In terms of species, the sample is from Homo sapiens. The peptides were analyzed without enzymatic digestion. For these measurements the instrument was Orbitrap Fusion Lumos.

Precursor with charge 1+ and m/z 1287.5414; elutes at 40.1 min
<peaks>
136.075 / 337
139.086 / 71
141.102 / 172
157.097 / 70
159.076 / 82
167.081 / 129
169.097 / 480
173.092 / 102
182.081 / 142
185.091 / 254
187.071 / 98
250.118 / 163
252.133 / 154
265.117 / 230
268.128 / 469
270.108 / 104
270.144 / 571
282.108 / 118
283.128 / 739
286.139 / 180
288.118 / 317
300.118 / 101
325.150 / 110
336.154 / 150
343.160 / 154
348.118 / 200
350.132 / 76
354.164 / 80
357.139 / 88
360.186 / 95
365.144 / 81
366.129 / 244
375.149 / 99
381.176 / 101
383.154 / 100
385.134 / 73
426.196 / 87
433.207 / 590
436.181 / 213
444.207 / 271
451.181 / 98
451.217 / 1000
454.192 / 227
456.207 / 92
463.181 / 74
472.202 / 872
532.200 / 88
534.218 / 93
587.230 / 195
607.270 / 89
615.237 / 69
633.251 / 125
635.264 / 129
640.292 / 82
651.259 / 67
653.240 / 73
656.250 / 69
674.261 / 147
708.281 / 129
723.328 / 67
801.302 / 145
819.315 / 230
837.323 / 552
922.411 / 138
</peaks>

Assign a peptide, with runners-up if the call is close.
YSDPSTGEPATY (99%)

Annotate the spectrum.
182.081 → y_1
283.128 → y_2
354.164 → y_3
451.217 → y_4
922.411 → y_9
366.129 → b_3
463.181 → b_4
651.259 → b_6
708.281 → b_7
837.323 → b_8
265.117 → y_2-H2O
336.154 → y_3-H2O
433.207 → y_4-H2O
633.251 → b_6-H2O
819.315 → b_8-H2O
252.133 → internal-PAT-H2O
268.128 → internal-PST-H2O
270.108 → internal-TGE-H2O
270.144 → internal-PAT
282.108 → internal-SDP-H2O
286.139 → internal-PST
288.118 → internal-TGE
300.118 → internal-SDP
343.160 → internal-PSTG
375.149 → internal-STGE
472.202 → internal-PSTGE
136.075 → Y immonium

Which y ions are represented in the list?
y1, y2, y3, y4 and y9.